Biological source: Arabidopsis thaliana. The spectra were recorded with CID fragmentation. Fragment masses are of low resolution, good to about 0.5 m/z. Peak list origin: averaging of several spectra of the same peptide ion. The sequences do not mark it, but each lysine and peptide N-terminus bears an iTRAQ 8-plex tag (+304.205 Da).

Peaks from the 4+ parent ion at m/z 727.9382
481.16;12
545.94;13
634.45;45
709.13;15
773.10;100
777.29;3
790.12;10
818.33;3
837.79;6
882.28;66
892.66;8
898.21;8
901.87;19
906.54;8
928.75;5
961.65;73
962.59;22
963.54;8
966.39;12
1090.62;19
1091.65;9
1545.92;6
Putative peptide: MVDVLVEQNIVPGIKVDK
ID confidence: 0.60
Next best: something else 0.40
Peak annotations: 481.16 b6++ | 545.94 b7++ | 634.45 y6++ | 773.10 b11++ | 901.87 y11-NH3++ | 906.54 b14++ | 961.65 b6 | 962.59 b6 iso1 | 966.39 y12-NH3++ | 1090.62 b7 | 1091.65 b7 iso1